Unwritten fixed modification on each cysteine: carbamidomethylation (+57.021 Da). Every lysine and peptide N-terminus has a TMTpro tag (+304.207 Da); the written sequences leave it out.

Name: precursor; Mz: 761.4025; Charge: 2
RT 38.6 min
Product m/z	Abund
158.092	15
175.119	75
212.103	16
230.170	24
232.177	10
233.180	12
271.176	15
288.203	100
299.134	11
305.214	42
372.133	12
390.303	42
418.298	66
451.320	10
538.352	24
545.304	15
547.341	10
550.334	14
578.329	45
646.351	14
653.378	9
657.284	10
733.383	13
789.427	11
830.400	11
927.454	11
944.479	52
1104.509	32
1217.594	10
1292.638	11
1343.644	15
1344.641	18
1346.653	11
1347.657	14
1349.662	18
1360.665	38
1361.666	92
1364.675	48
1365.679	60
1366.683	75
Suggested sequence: LCPNSTGAEIR (99%)
Formula: C57[13C]7H109N17[15N]2O21S; Calculated monoisotopic mass: 1520.7942 Da; Backbone bonds with an ion: 7 of 10; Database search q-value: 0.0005; Organism: Homo sapiens; Observed mass: 1520.790 Da; Order taken from the database: P3-N4, G7-E9
Annotated peaks: 175.119: y1 +R, 288.203: y2 +I, 545.304: y5 +GAE, 646.351: y6 +T, 733.383: y7 +S, 944.479: y9 +PN, 1104.509: y10 +C, 418.298: b1 +L, 578.329: b2 +C, 789.427: b4 +PN, 158.092: y1-NH3, 271.176: y2-NH3, 830.400: y8-NH3, 927.454: y9-NH3, 390.303: a1, 550.334: a2, 212.103: PN internal, 299.134: PNS internal, 372.133: CPN internal, 305.214: intact tag

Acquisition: Sample organism: Homo sapiens. Sample details: strain: PC3; fraction: 8. Proteolytic enzyme: trypsin. The instrument was Q Exactive, and the fragmentation method was HCD.